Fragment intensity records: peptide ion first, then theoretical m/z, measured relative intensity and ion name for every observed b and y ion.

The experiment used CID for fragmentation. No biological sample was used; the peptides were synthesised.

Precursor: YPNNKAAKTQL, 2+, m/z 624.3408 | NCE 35
260.160 / 80 (y2)
261.123 / 138 (b2)
361.208 / 103 (y3)
375.166 / 34 (b3)
437.261 / 46 (y8(2+))
444.240 / 80 (b8(2+))
489.209 / 356 (b4)
494.764 / 437 (b9(2+))
542.809 / 632 (y10(2+))
558.793 / 1000 (b10(2+))
560.340 / 264 (y5)
617.304 / 172 (b5)
631.377 / 126 (y6)
688.341 / 69 (b6)
759.378 / 402 (b7)
873.515 / 138 (y8)
887.473 / 448 (b8)
987.558 / 172 (y9)
988.521 / 195 (b9)
1084.611 / 11 (y10)

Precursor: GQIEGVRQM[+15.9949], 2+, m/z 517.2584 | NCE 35
166.053 / 71 (y1)
186.087 / 394 (b2)
294.112 / 81 (y2)
299.171 / 273 (b3)
368.176 / 10 (y6(2+))
424.718 / 525 (y7(2+))
428.214 / 273 (b4)
434.735 / 30 (b8(2+))
450.213 / 1000 (y3)
485.235 / 354 (b5)
488.748 / 51 (y8(2+))
549.281 / 192 (y4)
584.304 / 414 (b6)
606.303 / 889 (y5)
735.345 / 849 (y6)
740.405 / 222 (b7)
848.429 / 485 (y7)
868.464 / 182 (b8)

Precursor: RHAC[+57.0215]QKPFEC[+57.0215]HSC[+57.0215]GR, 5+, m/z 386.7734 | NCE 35
147.587 / 424 (b2(2+))
175.119 / 61 (y1)
183.106 / 91 (b3(2+))
196.589 / 30 (y3(2+))
218.436 / 30 (b5(3+))
232.140 / 515 (y2)
240.105 / 576 (y4(2+))
263.121 / 121 (b4(2+))
293.485 / 121 (b7(3+))
294.167 / 818 (b2)
308.635 / 273 (y5(2+))
327.150 / 151 (b5(2+))
342.508 / 121 (b8(3+))
365.204 / 455 (b3)
391.198 / 91 (b6(2+))
392.171 / 424 (y3)
426.522 / 61 (y10(3+))
438.866 / 91 (b10(3+))
439.724 / 182 (b7(2+))
453.171 / 151 (y7(2+))
469.208 / 151 (y11(3+))
479.203 / 1000 (y4)
484.552 / 303 (b11(3+))
513.259 / 61 (b8(2+))
522.552 / 515 (y12(3+))
525.235 / 121 (b4)
526.705 / 485 (y8(2+))
546.231 / 697 (y13(3+))
566.906 / 151 (b13(3+))
575.232 / 576 (y9(2+))
577.780 / 61 (b9(2+))
585.914 / 30 (b14(3+))
616.262 / 61 (y5)
639.279 / 61 (y10(2+))
653.294 / 212 (b5)
657.795 / 273 (b10(2+))
776.293 / 30 (y6)